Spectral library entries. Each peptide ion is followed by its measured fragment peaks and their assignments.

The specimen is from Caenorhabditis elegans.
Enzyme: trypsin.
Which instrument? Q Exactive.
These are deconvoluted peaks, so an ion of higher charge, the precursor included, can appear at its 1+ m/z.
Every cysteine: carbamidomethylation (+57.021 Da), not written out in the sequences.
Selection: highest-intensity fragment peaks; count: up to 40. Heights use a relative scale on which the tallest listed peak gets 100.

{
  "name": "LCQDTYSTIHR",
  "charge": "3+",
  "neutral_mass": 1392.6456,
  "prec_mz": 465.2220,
  "productMz": [143.118, 147.113, 157.133, 159.113, 171.112, 171.149, 175.119, 178.064, 187.107, 226.118, 226.155, 244.166, 246.124, 274.121, 274.187, 307.175, 312.177, 400.162, 404.123, 423.236, 425.263, 426.177, 499.230, 526.310, 528.288, 597.314, 613.339, 631.340, 632.344, 656.351, 685.328, 704.355, 776.408, 779.409, 781.388, 782.372, 877.458, 928.471, 1023.519, 1102.520],
  "intensity": [8, 25, 15, 5, 3, 15, 26, 5, 5, 3, 4, 48, 7, 8, 9, 3, 14, 21, 3, 5, 4, 4, 5, 16, 13, 5, 39, 4, 8, 8, 25, 6, 4, 3, 8, 9, 5, 100, 4, 6],
  "label": ["", "", "", "", "", "", "y1", "", "", "", "", "", "a2", "b2", "", "y5^2+", "y2", "", "int. CQD", "", "y3", "", "", "y4", "", "", "y5", "", "", "", "", "", "y6", "", "", "", "y7", "", "", "y9-18"]
}
Conf.: 99%